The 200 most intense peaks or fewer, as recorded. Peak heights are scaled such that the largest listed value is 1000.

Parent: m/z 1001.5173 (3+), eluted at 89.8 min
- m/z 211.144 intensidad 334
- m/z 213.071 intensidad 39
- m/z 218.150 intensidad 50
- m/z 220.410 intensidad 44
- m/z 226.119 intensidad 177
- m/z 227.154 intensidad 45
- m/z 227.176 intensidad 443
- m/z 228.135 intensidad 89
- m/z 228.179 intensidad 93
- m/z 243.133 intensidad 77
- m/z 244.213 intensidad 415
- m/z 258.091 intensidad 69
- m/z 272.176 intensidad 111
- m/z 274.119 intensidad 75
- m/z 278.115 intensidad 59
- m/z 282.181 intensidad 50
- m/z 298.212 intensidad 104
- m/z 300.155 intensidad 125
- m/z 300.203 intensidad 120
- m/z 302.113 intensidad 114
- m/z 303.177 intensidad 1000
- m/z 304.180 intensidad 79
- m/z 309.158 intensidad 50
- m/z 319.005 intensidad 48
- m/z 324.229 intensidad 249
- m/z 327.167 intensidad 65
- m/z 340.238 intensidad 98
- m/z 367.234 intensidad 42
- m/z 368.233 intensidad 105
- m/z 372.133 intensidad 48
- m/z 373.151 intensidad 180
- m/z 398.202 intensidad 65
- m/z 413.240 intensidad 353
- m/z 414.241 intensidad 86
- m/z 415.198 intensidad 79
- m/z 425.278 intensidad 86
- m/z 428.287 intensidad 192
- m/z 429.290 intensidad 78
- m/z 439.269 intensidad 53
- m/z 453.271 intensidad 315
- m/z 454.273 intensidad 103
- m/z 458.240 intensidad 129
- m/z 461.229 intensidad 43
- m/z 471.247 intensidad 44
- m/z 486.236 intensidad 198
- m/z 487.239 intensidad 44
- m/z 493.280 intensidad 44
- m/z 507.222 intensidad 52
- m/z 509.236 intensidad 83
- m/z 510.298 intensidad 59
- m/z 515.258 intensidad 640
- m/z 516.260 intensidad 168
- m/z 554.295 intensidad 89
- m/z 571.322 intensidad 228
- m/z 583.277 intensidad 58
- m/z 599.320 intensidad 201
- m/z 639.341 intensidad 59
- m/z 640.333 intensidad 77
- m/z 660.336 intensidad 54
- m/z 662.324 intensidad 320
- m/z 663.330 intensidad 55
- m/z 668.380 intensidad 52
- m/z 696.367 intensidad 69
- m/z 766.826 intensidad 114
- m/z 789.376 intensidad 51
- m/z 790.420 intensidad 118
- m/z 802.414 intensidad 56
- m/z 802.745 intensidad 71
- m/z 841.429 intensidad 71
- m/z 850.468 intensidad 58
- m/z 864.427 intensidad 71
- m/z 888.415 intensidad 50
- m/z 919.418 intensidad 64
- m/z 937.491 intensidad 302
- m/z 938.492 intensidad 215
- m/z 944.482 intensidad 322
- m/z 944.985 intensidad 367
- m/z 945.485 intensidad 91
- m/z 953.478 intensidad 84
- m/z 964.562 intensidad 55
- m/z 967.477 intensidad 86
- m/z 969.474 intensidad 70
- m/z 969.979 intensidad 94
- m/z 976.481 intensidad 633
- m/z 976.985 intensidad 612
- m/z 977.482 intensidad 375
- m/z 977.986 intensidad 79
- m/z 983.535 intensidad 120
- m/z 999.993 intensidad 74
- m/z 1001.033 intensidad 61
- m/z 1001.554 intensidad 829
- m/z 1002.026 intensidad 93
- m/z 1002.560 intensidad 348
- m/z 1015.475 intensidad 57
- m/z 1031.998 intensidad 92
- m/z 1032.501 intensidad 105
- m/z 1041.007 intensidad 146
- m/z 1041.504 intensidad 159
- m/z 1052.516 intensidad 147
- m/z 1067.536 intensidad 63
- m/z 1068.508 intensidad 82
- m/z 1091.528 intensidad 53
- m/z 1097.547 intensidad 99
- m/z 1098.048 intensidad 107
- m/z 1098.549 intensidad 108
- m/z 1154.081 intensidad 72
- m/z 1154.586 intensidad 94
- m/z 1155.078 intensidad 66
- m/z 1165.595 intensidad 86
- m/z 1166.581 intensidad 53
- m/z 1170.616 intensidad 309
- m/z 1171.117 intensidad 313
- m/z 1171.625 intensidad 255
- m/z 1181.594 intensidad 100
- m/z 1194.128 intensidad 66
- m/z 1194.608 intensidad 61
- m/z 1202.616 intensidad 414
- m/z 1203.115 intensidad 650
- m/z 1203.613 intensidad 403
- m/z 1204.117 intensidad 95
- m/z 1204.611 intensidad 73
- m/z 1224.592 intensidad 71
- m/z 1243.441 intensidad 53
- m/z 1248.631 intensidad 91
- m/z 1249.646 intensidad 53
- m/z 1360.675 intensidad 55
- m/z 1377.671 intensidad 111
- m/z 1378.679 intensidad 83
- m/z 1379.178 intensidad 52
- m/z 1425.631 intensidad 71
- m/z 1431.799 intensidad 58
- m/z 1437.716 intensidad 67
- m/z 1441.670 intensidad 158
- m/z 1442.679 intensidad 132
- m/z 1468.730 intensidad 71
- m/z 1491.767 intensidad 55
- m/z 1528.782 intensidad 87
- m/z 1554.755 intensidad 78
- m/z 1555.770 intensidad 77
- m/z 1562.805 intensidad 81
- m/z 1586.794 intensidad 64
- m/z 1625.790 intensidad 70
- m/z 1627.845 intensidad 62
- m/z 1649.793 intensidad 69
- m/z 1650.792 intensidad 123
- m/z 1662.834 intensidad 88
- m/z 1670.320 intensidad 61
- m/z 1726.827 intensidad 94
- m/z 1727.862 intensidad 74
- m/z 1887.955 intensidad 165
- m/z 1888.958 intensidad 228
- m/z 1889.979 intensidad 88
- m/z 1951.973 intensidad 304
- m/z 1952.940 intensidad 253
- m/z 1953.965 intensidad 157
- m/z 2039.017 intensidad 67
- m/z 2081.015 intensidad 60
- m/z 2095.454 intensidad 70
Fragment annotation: 303.177 (y2), 515.258 (y4), 662.324 (y5), 790.420 (y6), 937.491 (y7), 1052.516 (y8), 1165.595 (y9), 1441.670 (y11), 1554.755 (y12), 1625.790 (y13), 1726.827 (y14), 1951.973 (y16), 976.481 (y16^2), 2081.015 (y17), 1041.007 (y17^2), 1097.547 (y18^2), 1154.081 (y19^2), 1202.616 (y20^2), 227.176 (b2), 298.212 (b3), 413.240 (b4), 599.320 (b5), 696.367 (b6), 1248.631 (y10-CH4SO), 1377.671 (y11-CH4SO), 1887.955 (y16-CH4SO), 944.482 (y16-CH4SO^2), 967.477 (y16-H2O^2), 1031.998 (y17-H2O^2), 1170.616 (y20-CH4SO^2), 571.322 (a5), 668.380 (a6), 211.144 (internal-PL), 226.119 (internal-PQ), 243.133 (internal-LE), 274.119 (internal-DW-CO), 300.155 (internal-LAD), 302.113 (internal-DW), 309.158 (internal-PQT-H2O), 324.229 (internal-PLL), 327.167 (internal-PQT), 373.151 (internal-ADW), 398.202 (internal-PQTA), 453.271 (internal-PLLE), 486.236 (internal-LADW), 640.333 (internal-PQTAIE), 228.179 (b2 isotope), 304.180 (y2 isotope), 414.241 (b4 isotope), 454.273 (internal-PLLE isotope), 487.239 (internal-LADW isotope), 516.260 (y4 isotope), 663.330 (y5 isotope), 938.492 (y7 isotope), 944.985 (y16-CH4SO^2 isotope), 945.485 (y16-CH4SO^2 2nd isotope), 976.985 (y16^2 isotope), 977.482 (y16^2 2nd isotope), 977.986 (y16^2 3rd isotope), 1032.501 (y17-H2O^2 isotope), 1041.504 (y17^2 isotope), 1098.048 (y18^2 isotope), 1098.549 (y18^2 2nd isotope), 1154.586 (y19^2 isotope), 1155.078 (y19^2 2nd isotope), 1171.117 (y20-CH4SO^2 isotope), 1171.625 (y20-CH4SO^2 2nd isotope), 1203.115 (y20^2 isotope), 1203.613 (y20^2 2nd isotope), 1204.117 (y20^2 3rd isotope), 1378.679 (y11-CH4SO isotope), 1442.679 (y11 isotope), 1555.770 (y12 isotope), 1888.958 (y16-CH4SO isotope)
Proposed peptide: LLADWPLLEPQTAIEM(ox)LDFKFPDQR, 99%
PTMs: oxidation on M16 | Chemical formula: C139H212N32O40S | Mass error: +1.4 ppm | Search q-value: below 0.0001 | Precursor neutral mass: 3001.530 Da | Order taken from the database: P10-Q11, E15-M16, P22-D23, Q24-R25

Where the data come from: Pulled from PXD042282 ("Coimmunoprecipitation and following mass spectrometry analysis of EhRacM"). The material is from Entamoeba histolytica HM-1:IMSS. Experimental condition: strain: HM-1:IMSS; material: trophozoites; genotype: empty vector (pEhEx-HA mock); treatment: DSP crosslinking; medium: BIS medium; extract: anti-HA co-immunoprecipitation eluate. Proteins were subjected to digestion with trypsin. Source instrument: Orbitrap Fusion Lumos.